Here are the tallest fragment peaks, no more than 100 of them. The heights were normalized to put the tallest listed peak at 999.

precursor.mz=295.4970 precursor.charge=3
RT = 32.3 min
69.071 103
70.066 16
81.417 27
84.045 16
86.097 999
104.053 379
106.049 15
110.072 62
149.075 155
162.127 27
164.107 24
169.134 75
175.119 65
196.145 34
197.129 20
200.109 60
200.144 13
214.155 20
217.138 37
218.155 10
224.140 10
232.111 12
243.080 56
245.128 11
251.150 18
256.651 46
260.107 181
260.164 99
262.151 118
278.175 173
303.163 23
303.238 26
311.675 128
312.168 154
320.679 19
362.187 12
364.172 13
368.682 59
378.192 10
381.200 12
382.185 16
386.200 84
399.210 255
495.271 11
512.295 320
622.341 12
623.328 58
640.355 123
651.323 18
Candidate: IMQIHSR
Match confidence: high
Chemical formula: C37H65N13O10S
Backbone bonds with an ion: 6 of 6
Species: Homo sapiens
Neutral mass: 883.469 Da
Residues whose order the peaks leave open: none
Marked peaks:
immonium Q-NH3 84.045
immonium L/I 86.097
immonium M 104.053
immonium H 110.072
y1 175.119
y3++ 200.109
a2 217.138
MQ-CO internal 232.111
IH internal 251.150
y4++ 256.651
MQ internal 260.107
y2 262.151
b5-H2O++ 303.163
y5-H2O++ 311.675
b5++ 312.168
y5++ 320.679
y3-H2O 381.200
y3-NH3 382.185
y6++ 386.200
y3 399.210
y4-NH3 495.271
y4 512.295
y5-H2O 622.341
b5 623.328
y5 640.355

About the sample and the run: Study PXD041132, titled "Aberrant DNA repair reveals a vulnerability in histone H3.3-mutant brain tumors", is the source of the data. The sample was prepared from Homo sapiens. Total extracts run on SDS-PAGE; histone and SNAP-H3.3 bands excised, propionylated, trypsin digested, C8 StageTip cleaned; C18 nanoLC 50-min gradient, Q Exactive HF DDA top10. Recorded for this sample: strain: U2OS; material: cells (histone gel bands from total extract). Proteins were proteolysed with trypsin. MS/MS on Q Exactive HF, fragmentation by HCD.